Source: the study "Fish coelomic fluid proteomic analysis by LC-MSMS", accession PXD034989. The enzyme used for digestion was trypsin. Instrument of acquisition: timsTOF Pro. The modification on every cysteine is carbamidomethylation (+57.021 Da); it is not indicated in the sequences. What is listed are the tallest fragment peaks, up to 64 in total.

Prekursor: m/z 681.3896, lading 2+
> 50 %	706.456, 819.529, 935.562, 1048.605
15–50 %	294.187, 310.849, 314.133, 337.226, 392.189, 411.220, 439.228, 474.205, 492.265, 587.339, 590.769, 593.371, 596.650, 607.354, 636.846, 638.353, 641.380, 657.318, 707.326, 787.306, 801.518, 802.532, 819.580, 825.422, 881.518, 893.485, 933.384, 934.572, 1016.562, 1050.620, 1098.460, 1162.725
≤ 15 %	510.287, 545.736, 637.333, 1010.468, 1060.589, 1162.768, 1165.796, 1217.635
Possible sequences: {"AEINDLLTVVFK": "firm, 99%"}
Mods: none
Elemental formula: C63H104N14O19
Calculated monoisotopic mass: 1360.7602 Da
Mass error: +3.3 ppm
Share of listed intensity explained: 23%
Bond coverage: 6 of 11
Annotated peaks: 294.19 is y2 | 593.37 is y5 | 706.46 is y6 | 819.53 is y7 | 934.57 is y8 | 1048.61 is y9 | 801.52 is y7-H2O